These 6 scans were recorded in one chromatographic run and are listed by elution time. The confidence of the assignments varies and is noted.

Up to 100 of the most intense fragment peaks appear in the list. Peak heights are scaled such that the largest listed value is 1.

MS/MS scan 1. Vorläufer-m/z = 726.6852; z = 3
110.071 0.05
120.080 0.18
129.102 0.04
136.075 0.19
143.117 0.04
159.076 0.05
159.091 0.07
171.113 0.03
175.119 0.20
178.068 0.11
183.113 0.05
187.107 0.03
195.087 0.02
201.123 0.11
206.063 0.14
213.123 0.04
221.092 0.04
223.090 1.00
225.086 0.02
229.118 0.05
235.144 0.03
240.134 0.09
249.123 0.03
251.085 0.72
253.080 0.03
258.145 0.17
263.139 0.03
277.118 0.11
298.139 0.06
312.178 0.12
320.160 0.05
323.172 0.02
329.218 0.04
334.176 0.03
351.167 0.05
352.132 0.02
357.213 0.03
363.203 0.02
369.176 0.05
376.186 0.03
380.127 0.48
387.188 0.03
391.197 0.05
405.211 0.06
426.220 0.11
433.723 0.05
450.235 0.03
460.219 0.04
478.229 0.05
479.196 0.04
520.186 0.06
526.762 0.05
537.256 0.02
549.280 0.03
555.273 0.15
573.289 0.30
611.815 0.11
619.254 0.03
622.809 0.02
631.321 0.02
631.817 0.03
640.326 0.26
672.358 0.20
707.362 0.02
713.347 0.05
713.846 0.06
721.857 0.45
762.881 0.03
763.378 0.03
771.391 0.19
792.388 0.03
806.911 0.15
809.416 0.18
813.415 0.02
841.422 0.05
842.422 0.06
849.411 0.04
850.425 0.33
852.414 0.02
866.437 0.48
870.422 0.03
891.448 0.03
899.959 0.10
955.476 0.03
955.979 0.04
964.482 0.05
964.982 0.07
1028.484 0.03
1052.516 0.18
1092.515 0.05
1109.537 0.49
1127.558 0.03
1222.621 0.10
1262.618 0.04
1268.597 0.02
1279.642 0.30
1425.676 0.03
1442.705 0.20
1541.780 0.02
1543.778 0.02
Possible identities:
* CFEVSAVYGLGWGHVFNHR (confident)
PTMs: none; Formula: C101H140N28O25S; Monoisotopic mass: 2177.0265 Da; Bond coverage: 17 of 18; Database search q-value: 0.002
Fragment assignments: immonium H (110.071), immonium F (120.080), immonium Y (136.075), int. AV-CO (143.117), int. SA (159.076), immonium W (159.091), int. AV (171.113), y1+ (175.119), int. VS (187.107), int. GH (195.087), int. EV-CO (201.123), int. YG (221.092), a2+ (223.090), int. EV (229.118), int. VY-CO (235.144), int. VSA-H2O (240.134), int. FE-CO (249.123), b2+ (251.085), int. VSA (258.145), int. VY (263.139), int. FE (277.118), y2+ (312.178), int. VYG (320.160), int. AVY (334.176), a3+ (352.132), int. VSAV (357.213), int. FEV (376.186), b3+ (380.127), int. EVSA (387.188), int. AVYG (391.197), y6++ (405.211), y3+ (426.220), y7++ (433.723), b4+ (479.196), y8++ (526.762), y9++ (555.273), y4+ (573.289), y10++ (611.815), b6-H2O+ (619.254), y11-NH3++ (631.817), y11++ (640.326), y5+ (672.358), y12-NH3++ (713.347), y12-NH3++ M+1 (713.846), y12++ (721.857), y13-NH3++ (762.881), y13-NH3++ M+1 (763.378), y13++ (771.391), y6-NH3+ (792.388), y14++ (806.911), y6+ (809.416), y15-H2O++ (841.422), y7-NH3+ (849.411), y15++ (850.425), y7+ (866.437), y16-NH3++ (891.448), y16++ (899.959), y17-H2O++ (955.476), y17-H2O++ M+1 (955.979), y17++ (964.482), y17++ M+1 (964.982), y8+ (1052.516), y9-NH3+ (1092.515), y9+ (1109.537), y10+ (1222.621), y11-NH3+ (1262.618), y11+ (1279.642), y12-NH3+ (1425.676), y12+ (1442.705), y13+ (1541.780)

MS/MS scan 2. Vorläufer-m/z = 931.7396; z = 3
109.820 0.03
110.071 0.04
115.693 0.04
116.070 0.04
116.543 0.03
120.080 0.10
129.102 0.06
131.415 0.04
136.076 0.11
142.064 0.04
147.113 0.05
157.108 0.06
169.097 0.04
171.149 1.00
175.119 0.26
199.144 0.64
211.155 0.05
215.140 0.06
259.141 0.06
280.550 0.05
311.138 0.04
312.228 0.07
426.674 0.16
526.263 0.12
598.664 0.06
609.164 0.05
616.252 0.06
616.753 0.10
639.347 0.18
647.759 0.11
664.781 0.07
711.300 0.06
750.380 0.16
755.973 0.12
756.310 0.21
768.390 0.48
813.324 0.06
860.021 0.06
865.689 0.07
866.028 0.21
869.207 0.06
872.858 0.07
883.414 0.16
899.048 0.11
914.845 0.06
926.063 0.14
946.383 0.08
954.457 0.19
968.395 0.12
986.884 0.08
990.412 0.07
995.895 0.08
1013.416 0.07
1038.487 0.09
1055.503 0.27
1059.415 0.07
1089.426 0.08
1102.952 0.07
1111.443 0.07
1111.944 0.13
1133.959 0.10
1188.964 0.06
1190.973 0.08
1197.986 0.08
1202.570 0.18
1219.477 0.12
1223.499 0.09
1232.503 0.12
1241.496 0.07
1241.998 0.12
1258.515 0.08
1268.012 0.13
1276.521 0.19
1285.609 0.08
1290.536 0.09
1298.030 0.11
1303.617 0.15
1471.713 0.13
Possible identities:
* VVLTDGNDFYC[Carbamidomethyl]PATFTADEISYTR plus a calcium ion in place of two protons (+37.947 Da), site not determined (probable)
Fragment assignments: immonium F (120.080), immonium Y (136.076), y1-H2O+ (157.108), int. PA (169.097), a2+ (171.149), y1+ (175.119), b2+ (199.144), int. LT (215.140), y2-NH3+ (259.141), int. FY (311.138), b3+ (312.228), y4+ (526.263), y5+ (639.347), y6-H2O+ (750.380), y6+ (768.390), y22+++ (865.689), y22+++ M+1 (866.028), y7+ (883.414), precursor-NH3+++ (926.063), y8+ (954.457), y9+ (1055.503), y20++ (1190.973), y10+ (1202.570), y21++ (1241.496), y21++ M+1 (1241.998), y11-H2O+ (1285.609), y22++ (1298.030), y11+ (1303.617), y13+ (1471.713)

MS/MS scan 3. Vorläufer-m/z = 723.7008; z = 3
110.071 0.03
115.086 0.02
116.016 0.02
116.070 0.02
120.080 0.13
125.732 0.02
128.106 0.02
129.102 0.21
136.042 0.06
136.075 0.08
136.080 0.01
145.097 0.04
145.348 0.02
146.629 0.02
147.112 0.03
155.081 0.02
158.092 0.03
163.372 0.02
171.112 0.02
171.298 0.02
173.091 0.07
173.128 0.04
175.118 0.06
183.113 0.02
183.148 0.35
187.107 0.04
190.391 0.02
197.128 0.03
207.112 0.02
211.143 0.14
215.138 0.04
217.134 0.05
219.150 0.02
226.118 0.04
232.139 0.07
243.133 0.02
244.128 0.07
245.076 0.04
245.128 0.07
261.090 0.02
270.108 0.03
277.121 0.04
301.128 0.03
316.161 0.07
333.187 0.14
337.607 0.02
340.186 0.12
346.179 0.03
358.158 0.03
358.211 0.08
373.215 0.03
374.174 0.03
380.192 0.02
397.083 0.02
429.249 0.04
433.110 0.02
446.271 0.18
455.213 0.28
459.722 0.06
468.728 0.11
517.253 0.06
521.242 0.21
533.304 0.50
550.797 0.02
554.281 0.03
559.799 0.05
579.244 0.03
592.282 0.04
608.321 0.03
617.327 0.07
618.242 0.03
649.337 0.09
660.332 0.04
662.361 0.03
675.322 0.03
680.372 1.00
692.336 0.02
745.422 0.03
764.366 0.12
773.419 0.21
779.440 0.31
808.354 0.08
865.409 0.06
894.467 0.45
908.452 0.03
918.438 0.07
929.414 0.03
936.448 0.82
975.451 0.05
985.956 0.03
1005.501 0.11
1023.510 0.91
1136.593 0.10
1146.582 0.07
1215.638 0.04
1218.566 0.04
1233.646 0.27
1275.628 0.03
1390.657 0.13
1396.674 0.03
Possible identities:
* ATDKPFLM[Dioxidation]PIEDVFSITGR (probable)
PTMs: dioxidation on M8; Formula: C97H153N23O31S; Monoisotopic mass: 2168.0824 Da; Bond coverage: 14 of 18; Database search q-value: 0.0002
Fragment assignments: immonium F (120.080), a2+ (145.097), b2-H2O+ (155.081), y1-NH3+ (158.092), b2+ (173.091), y1+ (175.118), int. PI-CO (183.148), int. IT-H2O (197.128), int. PI (211.143), int. IT (215.138), int. PF-CO (217.134), y2+ (232.139), int. IE (243.133), int. DK (244.128), int. ED (245.076), int. PF (245.128), int. M[Dioxidation]P (261.090), b3-H2O+ (270.108), int. LM[Dioxidation] (277.121), y3-NH3+ (316.161), y3+ (333.187), int. PIE (340.186), int. IED (358.158), int. PFL (358.211), int. LM[Dioxidation]P (374.174), y4-NH3+ (429.249), y4+ (446.271), int. PIED (455.213), b8-H2O++ (459.722), b8++ (468.728), b9++ (517.253), int. PFLM[Dioxidation] (521.242), y5+ (533.304), int. PIEDV (554.281), y10-H2O++ (559.799), y11-H2O++ (608.321), y11++ (617.327), b6+ (660.332), y6-H2O+ (662.361), y6+ (680.372), a7+ (745.422), b7+ (773.419), y7+ (779.440), y8+ (894.467), a8+ (908.452), b8-H2O+ (918.438), b8+ (936.448), y9-H2O+ (1005.501), y9+ (1023.510), y10+ (1136.593), b10+ (1146.582), y11-H2O+ (1215.638), y11+ (1233.646), b11+ (1275.628), b12+ (1390.657), y12+ (1396.674)

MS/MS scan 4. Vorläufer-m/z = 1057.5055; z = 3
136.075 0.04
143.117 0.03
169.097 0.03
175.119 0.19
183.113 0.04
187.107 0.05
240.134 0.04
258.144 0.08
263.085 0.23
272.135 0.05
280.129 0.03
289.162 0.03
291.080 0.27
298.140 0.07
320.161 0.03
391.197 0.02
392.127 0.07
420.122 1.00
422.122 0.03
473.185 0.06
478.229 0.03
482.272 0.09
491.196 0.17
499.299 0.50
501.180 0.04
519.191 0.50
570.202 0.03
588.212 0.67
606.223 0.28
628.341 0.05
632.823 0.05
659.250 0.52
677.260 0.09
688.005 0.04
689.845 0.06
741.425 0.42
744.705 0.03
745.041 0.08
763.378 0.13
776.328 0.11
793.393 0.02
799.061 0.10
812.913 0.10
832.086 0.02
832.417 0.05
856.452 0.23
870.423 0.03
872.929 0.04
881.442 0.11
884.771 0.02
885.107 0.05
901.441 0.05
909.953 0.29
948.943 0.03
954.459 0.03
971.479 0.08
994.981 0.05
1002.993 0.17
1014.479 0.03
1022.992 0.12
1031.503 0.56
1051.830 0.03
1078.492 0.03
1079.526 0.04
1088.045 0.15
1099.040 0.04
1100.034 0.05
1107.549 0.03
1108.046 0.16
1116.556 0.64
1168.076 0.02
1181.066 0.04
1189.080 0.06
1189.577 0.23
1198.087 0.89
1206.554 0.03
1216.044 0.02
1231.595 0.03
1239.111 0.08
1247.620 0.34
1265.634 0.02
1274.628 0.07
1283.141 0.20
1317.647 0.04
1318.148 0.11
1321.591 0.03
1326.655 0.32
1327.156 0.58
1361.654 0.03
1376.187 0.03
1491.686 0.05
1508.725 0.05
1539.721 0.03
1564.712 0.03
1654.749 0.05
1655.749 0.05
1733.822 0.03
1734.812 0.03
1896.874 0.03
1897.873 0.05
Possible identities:
* C[Pyro-carbamidomethyl]FEVSAVYGLGWGHVFNHRDDLEPINR (likely)
Fragment assignments: immonium Y (136.075), int. VS-H2O (169.097), y1+ (175.119), int. VS (187.107), int. VSA-H2O (240.134), int. VSA (258.144), a2+ (263.085), y2-NH3+ (272.135), y2+ (289.162), b2+ (291.080), int. VYG (320.161), int. AVYG (391.197), a3+ (392.127), b3+ (420.122), int. DDLE (473.185), y4-NH3+ (482.272), a4+ (491.196), y4+ (499.299), b4-H2O+ (501.180), b4+ (519.191), b5-H2O+ (588.212), b5+ (606.223), y5+ (628.341), y10++ (632.823), b6-H2O+ (659.250), b6+ (677.260), y11++ (689.845), y6+ (741.425), y12++ (763.378), b7+ (776.328), y13++ (812.913), y7+ (856.452), y14-NH3++ (872.929), y14++ (881.442), y15-NH3++ (901.441), y15++ (909.953), y8-NH3+ (954.459), y8+ (971.479), y16++ (1002.993), y17-NH3++ (1022.992), y17++ (1031.503), precursor-NH3+++ (1051.830), y18-NH3++ (1079.526), y18++ (1088.045), y19-H2O++ (1107.549), y19-NH3++ (1108.046), y19++ (1116.556), y20-H2O++ (1189.080), y20-NH3++ (1189.577), y20++ (1198.087), y21-NH3++ (1239.111), y21++ (1247.620), y22-NH3++ (1274.628), y22++ (1283.141), y23-H2O++ (1317.647), y23-NH3++ (1318.148), y23++ (1326.655), y23++ M+1 (1327.156), y11-NH3+ (1361.654), y24++ (1376.187), y12-NH3+ (1508.725)

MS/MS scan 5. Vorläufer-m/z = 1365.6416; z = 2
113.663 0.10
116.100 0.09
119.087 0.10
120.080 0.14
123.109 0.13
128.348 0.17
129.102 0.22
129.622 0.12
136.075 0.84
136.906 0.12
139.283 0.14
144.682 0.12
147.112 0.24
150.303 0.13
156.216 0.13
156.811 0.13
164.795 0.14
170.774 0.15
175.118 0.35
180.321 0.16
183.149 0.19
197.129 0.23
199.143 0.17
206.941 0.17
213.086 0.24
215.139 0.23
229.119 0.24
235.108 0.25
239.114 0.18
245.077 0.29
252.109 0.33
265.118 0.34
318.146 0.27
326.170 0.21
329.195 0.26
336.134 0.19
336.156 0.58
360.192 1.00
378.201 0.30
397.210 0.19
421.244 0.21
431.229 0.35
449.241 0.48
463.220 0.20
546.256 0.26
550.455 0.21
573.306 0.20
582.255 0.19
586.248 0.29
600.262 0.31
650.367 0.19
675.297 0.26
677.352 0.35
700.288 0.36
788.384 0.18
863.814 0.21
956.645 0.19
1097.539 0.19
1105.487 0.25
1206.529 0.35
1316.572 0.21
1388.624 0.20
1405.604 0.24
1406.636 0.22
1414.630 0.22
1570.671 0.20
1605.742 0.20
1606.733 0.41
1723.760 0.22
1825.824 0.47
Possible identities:
* LTYALDEVGYSIAQTYE[Methyl]VNHTEEA (unlikely)
Fragment assignments: immonium Y (136.075), b2-H2O+ (197.129), b2+ (215.139), int. TYA-H2O (318.146), int. TYA (336.156), b3-H2O+ (360.192), b3+ (378.201), a4+ (421.244), b4-H2O+ (431.229), b4+ (449.241), int. YALD (463.220), y5+ (586.248), b6+ (677.352), y6+ (700.288), b7-H2O+ (788.384), y9+ (1105.487), y10+ (1206.529), y11-H2O+ (1316.572), y14+ (1605.742), y16+ (1825.824)

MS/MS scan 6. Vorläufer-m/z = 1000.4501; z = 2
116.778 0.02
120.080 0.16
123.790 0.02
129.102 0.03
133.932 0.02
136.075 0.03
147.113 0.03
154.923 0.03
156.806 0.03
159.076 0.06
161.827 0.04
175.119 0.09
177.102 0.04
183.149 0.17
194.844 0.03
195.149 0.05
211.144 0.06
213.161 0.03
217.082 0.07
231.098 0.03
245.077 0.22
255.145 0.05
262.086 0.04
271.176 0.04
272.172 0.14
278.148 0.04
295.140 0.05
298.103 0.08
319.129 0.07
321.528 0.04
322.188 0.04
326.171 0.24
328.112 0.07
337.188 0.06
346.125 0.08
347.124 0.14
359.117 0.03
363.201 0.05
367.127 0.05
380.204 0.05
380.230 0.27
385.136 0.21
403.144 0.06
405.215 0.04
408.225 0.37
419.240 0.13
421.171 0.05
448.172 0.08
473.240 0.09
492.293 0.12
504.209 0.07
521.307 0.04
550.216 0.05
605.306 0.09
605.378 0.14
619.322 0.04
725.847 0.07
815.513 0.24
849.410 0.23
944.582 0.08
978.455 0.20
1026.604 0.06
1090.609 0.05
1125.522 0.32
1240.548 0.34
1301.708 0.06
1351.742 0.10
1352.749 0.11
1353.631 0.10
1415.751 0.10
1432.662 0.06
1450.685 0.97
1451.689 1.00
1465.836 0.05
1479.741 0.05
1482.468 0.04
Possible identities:
* DETGFPLDFETE[Methyl]GEFPR (likely)
* DETGFPLDFETEGE[Methyl]FPR (unlikely)
Fragment assignments under the best match: immonium F (120.080), int. TG (159.076), y1+ (175.119), int. PL-CO (183.149), int. PL (211.144), a2+ (217.082), int. ET (231.098), b2+ (245.077), y2-NH3+ (255.145), y2+ (272.172), int. PLD (326.171), b3-H2O+ (328.112), b3+ (346.125), b4-H2O+ (385.136), b4+ (403.144), y3+ (419.240), int. FPLD (473.240), b5+ (550.216), y5+ (605.306), y12++ (725.847), y7+ (849.410), y8+ (978.455), y9+ (1125.522), y10+ (1240.548), y11+ (1353.631), y12+ (1450.685), y12+ M+1 (1451.689)

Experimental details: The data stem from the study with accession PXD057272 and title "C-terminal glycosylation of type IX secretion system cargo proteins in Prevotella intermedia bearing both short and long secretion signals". Species: Prevotella intermedia ATCC 25611 = DSM 20706. Sample details: strain: ATCC 25611; medium: brain-heart infusion and tryptic soy broth with hemin, vitamin K and cysteine; time: 24 h growth. Enzymatic digestion was performed using trypsin. Spectrometer: Orbitrap Fusion Lumos.